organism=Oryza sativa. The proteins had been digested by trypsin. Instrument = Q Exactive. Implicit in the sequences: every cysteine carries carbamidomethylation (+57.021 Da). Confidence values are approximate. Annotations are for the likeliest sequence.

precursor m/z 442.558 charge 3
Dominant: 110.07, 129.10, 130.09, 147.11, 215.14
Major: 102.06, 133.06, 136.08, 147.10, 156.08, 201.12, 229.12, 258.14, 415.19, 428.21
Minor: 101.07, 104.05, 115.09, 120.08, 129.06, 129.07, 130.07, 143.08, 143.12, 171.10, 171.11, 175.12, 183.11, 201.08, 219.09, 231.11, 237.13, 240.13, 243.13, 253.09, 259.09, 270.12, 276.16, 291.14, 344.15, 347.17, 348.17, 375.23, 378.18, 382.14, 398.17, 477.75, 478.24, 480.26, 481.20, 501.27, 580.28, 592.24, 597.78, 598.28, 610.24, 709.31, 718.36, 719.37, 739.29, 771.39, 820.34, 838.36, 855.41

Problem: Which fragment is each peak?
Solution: 147.11 -> y1 +K, 276.16 -> y2 +E, 375.23 -> y3 +V, 718.36 -> y6 +DEV, 855.41 -> y7 +H, 428.21 -> y7 2+, 477.75 -> y8 2+ +V, 243.13 -> b2 +LE, 129.10 -> y1-H2O, 130.09 -> y1-NH3, 258.14 -> y2-H2O, 597.78 -> y10-H2O 2+, 598.28 -> y10-NH3 2+, 215.14 -> a2, 344.15 -> int DEV, 382.14 -> int HDE, 481.20 -> int EVHD, 102.06 -> immonium E, 110.07 -> immonium H

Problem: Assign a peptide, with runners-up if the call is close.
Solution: LEEVHDEVVEK (0.99)

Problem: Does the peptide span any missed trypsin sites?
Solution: The peptide contains none.

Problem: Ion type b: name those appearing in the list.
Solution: b2.

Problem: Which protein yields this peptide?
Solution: 3-hydroxyisobutyryl-CoA hydrolase (LOC_Os12g16350, Q2QUG4), residues 575 to 585; the same sequence is also encoded elsewhere (other genes: 4).